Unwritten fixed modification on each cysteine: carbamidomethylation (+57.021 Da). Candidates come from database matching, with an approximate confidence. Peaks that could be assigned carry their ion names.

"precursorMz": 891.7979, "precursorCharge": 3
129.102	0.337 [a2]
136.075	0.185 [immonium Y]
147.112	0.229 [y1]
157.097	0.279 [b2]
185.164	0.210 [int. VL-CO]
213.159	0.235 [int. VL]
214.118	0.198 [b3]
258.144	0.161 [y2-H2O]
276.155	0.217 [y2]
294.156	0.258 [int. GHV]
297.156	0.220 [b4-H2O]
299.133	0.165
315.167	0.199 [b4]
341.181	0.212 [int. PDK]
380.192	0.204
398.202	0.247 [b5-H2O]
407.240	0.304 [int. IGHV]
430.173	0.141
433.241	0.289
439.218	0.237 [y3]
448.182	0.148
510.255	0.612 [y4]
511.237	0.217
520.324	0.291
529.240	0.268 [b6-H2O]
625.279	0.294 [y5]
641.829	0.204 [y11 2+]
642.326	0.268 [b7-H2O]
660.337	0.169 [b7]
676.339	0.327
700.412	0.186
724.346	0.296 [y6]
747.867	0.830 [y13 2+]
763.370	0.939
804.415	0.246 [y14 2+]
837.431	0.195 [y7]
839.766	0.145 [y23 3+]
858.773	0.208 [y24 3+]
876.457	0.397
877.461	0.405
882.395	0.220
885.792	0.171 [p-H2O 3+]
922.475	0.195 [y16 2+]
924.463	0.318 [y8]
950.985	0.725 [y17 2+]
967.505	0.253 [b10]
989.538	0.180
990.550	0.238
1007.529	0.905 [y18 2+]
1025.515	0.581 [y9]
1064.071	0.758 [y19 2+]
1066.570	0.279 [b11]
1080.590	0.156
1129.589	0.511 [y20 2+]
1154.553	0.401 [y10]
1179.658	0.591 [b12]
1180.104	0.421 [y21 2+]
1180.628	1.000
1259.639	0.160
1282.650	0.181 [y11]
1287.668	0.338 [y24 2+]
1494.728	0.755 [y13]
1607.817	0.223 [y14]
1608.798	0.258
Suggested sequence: VGGTTMIIGHVLPDKETSLVDAYEK, 99%
Mods: none
Chemical formula: C118H193N29O39S
Theoretical neutral mass: 2672.3731 Da
Share of listed intensity explained: 72%
Bonds covered: 23 of 24
From protein: Dihydropyrimidinase-related protein 5 (DPYSL5, Q9BPU6)
Location: 91-115
Taxon: Homo sapiens
Residues the ladder does not order: P13-D14

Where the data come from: Sample organism: Homo sapiens. Fragmentation type: HCD.